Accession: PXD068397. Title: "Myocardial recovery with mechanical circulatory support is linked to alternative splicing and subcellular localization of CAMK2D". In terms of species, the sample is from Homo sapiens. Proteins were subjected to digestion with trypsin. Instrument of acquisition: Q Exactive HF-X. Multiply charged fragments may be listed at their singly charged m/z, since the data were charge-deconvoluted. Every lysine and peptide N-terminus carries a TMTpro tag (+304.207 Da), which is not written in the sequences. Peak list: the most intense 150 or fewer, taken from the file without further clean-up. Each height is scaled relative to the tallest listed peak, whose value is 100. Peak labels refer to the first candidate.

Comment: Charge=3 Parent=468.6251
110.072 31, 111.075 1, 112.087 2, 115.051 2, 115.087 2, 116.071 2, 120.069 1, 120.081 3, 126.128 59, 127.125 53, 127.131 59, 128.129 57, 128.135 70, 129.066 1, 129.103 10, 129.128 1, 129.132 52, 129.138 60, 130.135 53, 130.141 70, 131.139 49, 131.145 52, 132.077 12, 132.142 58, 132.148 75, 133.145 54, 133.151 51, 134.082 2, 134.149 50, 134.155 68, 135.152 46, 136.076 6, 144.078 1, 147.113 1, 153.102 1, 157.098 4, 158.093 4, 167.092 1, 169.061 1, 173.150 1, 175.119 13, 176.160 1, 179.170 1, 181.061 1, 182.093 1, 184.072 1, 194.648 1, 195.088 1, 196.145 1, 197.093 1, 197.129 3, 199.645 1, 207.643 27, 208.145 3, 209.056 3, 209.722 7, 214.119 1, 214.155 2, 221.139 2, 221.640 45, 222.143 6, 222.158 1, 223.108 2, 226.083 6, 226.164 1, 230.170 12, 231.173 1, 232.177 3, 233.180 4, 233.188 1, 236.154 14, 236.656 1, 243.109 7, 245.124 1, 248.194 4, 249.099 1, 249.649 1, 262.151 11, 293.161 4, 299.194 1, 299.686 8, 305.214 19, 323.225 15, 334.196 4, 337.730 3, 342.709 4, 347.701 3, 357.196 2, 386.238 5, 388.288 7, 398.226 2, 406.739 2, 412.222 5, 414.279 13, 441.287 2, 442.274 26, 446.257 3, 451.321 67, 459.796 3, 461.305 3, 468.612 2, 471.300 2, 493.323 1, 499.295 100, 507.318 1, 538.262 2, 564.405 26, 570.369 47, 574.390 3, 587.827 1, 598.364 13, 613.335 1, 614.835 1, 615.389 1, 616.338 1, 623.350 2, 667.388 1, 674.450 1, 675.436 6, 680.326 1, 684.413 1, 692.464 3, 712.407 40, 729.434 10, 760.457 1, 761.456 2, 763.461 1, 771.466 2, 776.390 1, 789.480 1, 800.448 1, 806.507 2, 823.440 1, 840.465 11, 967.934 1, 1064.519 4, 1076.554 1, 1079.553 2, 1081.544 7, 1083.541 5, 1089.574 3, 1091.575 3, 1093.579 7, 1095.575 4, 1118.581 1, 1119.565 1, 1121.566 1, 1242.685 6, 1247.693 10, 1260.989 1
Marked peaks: 451.321 is y1, 226.164 is y1^2, 564.405 is y2, 692.464 is y3, 806.507 is y4, 442.274 is b1, 221.640 is b1^2, 499.295 is b2, 598.364 is b3, 299.686 is b3^2, 712.407 is b4, 840.465 is b5, 674.450 is y3-H2O, 675.436 is y3-NH3, 789.480 is y4-NH3, 347.701 is b4-H2O^2, 823.440 is b5-NH3, 412.222 is b5-NH3^2, 414.279 is a1, 471.300 is a2, 570.369 is a3, 684.413 is a4, 129.103 is int(GV-CO), 157.098 is int(GV), 214.119 is int(VN), 243.109 is int(NQ), 110.072 is H immonium, 305.214 is whole tag, 126.128 is reporter, 127.125 is reporter, 127.131 is reporter, 128.129 is reporter, 128.135 is reporter, 129.128 is reporter, 129.132 is reporter, 129.138 is reporter, 130.135 is reporter, 130.141 is reporter, 131.139 is reporter, 131.145 is reporter, 132.142 is reporter, 132.148 is reporter, 133.145 is reporter, 133.151 is reporter, 134.149 is reporter, 134.155 is reporter, 135.152 is reporter, 111.075 is H immonium+i, 222.143 is b1^2+i
Best match: HGVNQLK
Posterior probability: 99%
Modified residues: only the fixed ones | Chemical formula: C50[13C]14H108N14[15N]4O16 | Monoisotopic mass: 1402.8542 Da | Precursor error: -0.5 ppm | Intensity explained: 82% | Bond coverage: 6 of 6 | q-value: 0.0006 | Measured neutral mass: 1402.853 Da | Specificity: one end was not made by the enzyme